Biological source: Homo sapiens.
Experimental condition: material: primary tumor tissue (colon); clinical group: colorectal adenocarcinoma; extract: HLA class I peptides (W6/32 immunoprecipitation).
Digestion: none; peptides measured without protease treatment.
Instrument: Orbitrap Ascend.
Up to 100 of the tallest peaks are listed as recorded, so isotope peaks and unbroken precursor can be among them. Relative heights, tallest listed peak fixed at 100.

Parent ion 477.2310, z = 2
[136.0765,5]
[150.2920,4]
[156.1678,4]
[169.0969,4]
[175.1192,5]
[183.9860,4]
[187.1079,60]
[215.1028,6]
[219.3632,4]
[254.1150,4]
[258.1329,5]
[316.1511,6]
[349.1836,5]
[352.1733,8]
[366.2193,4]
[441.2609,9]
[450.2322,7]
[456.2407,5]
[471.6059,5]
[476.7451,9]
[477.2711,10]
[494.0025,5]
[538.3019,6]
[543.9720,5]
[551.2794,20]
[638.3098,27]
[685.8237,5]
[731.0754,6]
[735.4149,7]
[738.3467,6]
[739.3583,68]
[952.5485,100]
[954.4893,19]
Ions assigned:
y1	175.1192
a2	187.1079
b2	215.1028
b3	316.1511
y3	349.1836
y4	450.2322
y5	551.2794
y6	638.3098
y7	739.3583
Best candidate: DVTSTTSSR - confident, 99%
Modifications: none
Intensity explained: 46%
From protein: Zinc finger CCCH-type antiviral protein 1 (ZC3HAV1, Q7Z2W4)
Location: 495-503
Residues whose order the peaks leave open: D1-V2